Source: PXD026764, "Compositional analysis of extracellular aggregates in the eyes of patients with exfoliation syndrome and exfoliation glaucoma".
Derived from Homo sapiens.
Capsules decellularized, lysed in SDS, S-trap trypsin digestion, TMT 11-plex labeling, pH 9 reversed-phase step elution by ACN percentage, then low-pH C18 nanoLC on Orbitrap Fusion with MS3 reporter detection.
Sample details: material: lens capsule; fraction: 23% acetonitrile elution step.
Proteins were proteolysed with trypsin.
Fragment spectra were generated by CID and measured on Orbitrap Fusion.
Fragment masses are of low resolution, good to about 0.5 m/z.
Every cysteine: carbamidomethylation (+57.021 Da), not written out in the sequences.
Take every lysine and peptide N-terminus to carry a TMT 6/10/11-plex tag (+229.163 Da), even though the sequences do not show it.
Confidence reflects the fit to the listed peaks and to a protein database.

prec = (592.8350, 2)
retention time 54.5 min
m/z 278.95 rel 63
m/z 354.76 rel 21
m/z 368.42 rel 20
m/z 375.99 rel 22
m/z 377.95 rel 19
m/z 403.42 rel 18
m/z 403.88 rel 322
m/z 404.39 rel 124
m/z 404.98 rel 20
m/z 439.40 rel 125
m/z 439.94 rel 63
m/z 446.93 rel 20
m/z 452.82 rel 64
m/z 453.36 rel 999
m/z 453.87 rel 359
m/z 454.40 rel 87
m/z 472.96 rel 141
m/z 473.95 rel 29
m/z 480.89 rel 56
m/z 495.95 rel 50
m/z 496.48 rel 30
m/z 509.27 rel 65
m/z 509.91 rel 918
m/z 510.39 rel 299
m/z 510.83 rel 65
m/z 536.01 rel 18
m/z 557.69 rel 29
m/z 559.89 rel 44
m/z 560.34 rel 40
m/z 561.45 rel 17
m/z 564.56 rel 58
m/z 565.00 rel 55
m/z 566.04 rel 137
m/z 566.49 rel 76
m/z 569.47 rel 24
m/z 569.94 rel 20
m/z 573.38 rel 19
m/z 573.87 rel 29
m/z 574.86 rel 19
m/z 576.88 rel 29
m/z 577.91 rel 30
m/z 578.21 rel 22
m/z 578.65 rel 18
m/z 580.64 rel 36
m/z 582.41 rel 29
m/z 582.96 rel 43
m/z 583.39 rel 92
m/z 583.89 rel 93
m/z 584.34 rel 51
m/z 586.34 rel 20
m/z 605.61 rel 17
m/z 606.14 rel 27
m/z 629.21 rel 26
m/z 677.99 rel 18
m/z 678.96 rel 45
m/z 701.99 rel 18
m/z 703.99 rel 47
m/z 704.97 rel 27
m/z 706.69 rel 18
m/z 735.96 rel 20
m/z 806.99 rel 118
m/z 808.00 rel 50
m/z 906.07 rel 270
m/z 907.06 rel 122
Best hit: HNPTGAVLF (0.95)
Modified residues: only the fixed ones | Chemical formula: C52[13C]4H86N13[15N]O14 | Calculated mass: 1183.6552 Da | Error: +0.2 ppm | Matched intensity: 56% | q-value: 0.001 | Source protein: Glia-derived nexin (SERPINE2, P07093) | Protein's organism: Homo sapiens | Peptide ends: one end was not made by the enzyme
Labelled peaks: [(278.95, "y2"), (403.88, "b6(2+)"), (452.82, "a2"), (453.36, "b7(2+)"), (480.89, "b2"), (509.91, "b8(2+)"), (559.89, "b3-18"), (577.91, "b3"), (583.39, "precursor-18(2+)"), (678.96, "b4"), (703.99, "y7"), (704.97, "y7+i"), (806.99, "b6"), (808.00, "b6+i"), (906.07, "b7"), (907.06, "b7+i")]